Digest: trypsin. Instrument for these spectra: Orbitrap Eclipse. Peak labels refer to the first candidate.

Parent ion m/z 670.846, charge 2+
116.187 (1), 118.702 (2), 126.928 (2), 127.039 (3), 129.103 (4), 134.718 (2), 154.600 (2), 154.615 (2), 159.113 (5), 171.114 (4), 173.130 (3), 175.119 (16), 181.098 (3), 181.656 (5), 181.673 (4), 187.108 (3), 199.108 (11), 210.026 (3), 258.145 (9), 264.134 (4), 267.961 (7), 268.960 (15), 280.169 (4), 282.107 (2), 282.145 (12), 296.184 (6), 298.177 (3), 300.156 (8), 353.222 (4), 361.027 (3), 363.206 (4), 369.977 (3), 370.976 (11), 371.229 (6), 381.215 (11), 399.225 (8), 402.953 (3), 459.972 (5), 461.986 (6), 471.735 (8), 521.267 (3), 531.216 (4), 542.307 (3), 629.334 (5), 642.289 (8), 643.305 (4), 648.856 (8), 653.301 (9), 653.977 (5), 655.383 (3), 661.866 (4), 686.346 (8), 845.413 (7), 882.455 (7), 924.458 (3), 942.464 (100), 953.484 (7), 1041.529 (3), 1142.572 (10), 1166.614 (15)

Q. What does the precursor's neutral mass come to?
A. 1339.677 Da, found by subtracting 1.00728 from the m/z and multiplying the difference by 2.

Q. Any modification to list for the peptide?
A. Nope.

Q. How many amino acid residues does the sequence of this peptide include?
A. It has 13 residues.

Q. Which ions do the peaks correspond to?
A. 171.114 = a2; 175.119 = y1; 181.098 = b2-H2O; 199.108 = b2; 282.145 = b3-H2O; 298.177 = int. PTV; 300.156 = b3; 371.229 = a4; 381.215 = b4-H2O; 399.225 = b4; 471.735 = y9 2+; 521.267 = y10 2+; 629.334 = y6; 845.413 = y8; 924.458 = y9-H2O; 942.464 = y9; 1041.529 = y10; 1142.572 = y11

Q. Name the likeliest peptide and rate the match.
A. {"TPTVPSETQPAGR": "99%"}

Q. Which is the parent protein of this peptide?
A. Siderophore exporter MmpL4 (mmpL4, P9WJV3), residues 945 to 957.